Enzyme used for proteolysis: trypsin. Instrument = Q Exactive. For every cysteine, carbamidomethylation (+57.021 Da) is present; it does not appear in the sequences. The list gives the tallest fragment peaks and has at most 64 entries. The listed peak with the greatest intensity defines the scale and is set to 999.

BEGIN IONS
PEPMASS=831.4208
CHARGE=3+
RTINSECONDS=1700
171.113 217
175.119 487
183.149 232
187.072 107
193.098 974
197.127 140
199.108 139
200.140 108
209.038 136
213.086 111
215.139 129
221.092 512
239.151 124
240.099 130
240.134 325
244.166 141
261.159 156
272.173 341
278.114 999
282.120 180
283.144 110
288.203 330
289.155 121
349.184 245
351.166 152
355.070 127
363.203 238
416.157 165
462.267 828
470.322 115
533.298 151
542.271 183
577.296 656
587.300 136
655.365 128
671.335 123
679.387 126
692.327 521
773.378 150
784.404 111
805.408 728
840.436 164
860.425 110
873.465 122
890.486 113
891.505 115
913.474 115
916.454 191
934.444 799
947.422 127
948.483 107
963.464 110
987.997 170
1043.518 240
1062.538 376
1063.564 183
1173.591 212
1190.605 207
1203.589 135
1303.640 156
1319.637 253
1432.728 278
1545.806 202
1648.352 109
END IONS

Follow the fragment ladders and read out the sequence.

The precursor at m/z 831.4208 with charge 3+ has a neutral mass of 2491.241 Da.

Stepping through the y ions from the C-terminus, beginning from water plus a proton (19.018):
y1 175.119: +156.101 = R
y3 349.184: +174.065 = possibly S + S
y4 462.267: +113.083 = L/I
y5 577.296: +115.029 = D
y6 692.327: +115.031 = D
y7 805.408: +113.081 = L/I
y8 934.444: +129.036 = E
y9 1062.538: +128.094 = K
y10 1190.605: +128.067 = Q
y11 1319.637: +129.032 = E
y12 1432.728: +113.091 = L/I
y13 1545.806: +113.078 = L/I
Subtract the last y ion from the whole peptide (MH+): 946.44 = residues not identified by this step

b series, reading in from the N-terminus, initial value a proton (1.007):
b2 221.092: +220.085 = possibly G + Y
b3 278.114: +57.022 = G
b ion 947.422: +669.308 = residues not identified by this step
b ion 1173.591: +226.169 = possibly L/I + L/I

Reading, N- to C-terminus: (220.085 Da)G(669.308 Da)LLEQKELDDL(174.065 Da)R (unresolved stretches are given as masses). L stands for leucine or isoleucine, which have the same mass.

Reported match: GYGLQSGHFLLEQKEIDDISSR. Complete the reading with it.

- GY: calculated 220.085, observed 220.085
- LQSGHF: calculated 669.323, observed 669.308
- SS: calculated 174.064, observed 174.065
Peptide mass: 2491.234 Da (calculated).

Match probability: 99%
Annotation: internal-GL = 171.113; y_1 = 175.119; a_2 = 193.098; b_2 = 221.092; internal-FL = 261.159; b_3 = 278.114; internal-SGH = 282.120; y_5++ = 289.155; y_3 = 349.184; y_4 = 462.267; y_5 = 577.296; b_11++ = 587.300; y_6 = 692.327; y_7 = 805.408; y_8-H2O = 916.454; y_8 = 934.444; b_9 = 947.422; y_9 = 1062.538; b_11 = 1173.591; y_10 = 1190.605; y_11 = 1319.637; y_12 = 1432.728; y_13 = 1545.806